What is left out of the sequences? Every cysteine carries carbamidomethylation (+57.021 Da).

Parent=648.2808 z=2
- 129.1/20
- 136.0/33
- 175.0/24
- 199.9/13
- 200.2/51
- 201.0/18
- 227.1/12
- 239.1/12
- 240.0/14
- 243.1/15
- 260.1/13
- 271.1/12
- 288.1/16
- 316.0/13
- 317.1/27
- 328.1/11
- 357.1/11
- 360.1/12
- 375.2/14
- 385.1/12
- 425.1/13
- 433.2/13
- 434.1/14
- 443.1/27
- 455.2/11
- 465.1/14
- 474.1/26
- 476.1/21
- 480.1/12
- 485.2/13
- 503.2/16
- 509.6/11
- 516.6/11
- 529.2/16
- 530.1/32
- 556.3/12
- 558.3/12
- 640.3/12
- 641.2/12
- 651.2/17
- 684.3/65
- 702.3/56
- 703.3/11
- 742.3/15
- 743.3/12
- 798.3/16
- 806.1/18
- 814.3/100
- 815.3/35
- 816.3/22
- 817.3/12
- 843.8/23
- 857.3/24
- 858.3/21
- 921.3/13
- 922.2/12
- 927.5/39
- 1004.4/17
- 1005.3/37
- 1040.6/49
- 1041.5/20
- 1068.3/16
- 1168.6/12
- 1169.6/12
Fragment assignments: 175.0 y(1) +R | 433.2 y(3) +EE | 530.1 y(4) +P | 806.1 y(6) +M[Oxidation]E | 921.3 y(7) +D | 1068.3 y(8) +F | 375.2 b(3) +NLF | 357.1 b(3)-H2O | 200.2 a(2)
Sequence: NLFDM[Oxidation]EPEER (fairly high)
Chemical formula: C54H82N14O21S; Precursor mass error: -2.3 ppm; Share of listed intensity explained: 15%; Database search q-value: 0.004; Observed mass: 1294.547 Da

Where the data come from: The sample analysed here came from Trichodesmium erythraeum IMS101. Sample details: strain: IMS101. Proteins were subjected to digestion with trypsin. Acquisition was done on Orbitrap Fusion. Low-resolution MS/MS; allow 0.5 m/z on fragment masses.